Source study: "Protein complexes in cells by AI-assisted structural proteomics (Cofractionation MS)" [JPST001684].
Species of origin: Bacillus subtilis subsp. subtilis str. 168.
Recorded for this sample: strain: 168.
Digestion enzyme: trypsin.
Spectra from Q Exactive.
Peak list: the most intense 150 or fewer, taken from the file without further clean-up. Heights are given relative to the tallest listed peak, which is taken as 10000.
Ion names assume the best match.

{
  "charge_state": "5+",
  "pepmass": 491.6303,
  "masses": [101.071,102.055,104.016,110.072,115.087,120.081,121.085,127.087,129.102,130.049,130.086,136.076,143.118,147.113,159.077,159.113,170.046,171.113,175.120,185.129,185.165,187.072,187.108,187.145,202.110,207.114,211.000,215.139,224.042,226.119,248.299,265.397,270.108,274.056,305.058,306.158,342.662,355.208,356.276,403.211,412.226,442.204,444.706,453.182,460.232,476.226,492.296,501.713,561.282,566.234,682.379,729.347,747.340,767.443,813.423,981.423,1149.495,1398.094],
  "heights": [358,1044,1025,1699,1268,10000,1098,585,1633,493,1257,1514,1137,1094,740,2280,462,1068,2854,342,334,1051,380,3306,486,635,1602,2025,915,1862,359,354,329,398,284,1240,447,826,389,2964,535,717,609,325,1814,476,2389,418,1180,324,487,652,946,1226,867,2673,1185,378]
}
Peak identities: 101.071 imm(Q) | 102.055 imm(E) | 110.072 imm(H) | 120.081 imm(F) | 121.085 imm(F) isotope | 136.076 imm(Y) | 159.077 TG internal | 159.113 SV-CO internal | 175.120 y1 | 187.072 GE internal | 187.108 SV internal | 202.110 y3(2+) | 226.119 PQ internal | 306.158 y2 | 403.211 y3 | 444.706 b6(2+) | 460.232 y4 | 501.713 b7(2+) | 561.282 y5 | 729.347 y7-H2O | 747.340 y7 | 1149.495 b8
Call: RFM(ox)HHYNFPQFSVGETGPMR (0.90)
Modified residues: oxidation on M3
Molecular formula: C110H156N32O29S2
Precursor error: -0.3 ppm
Intensity explained: 52%
Cleavages seen: 9 of 19
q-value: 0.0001
Source protein: Polyribonucleotide nucleotidyltransferase (pnp, P50849)
Location: 376-395
Species: Bacillus subtilis
Observed mass: 2453.115 Da
Order not fixed by the main ion series: R1-Y6, P9-V13, G14-E15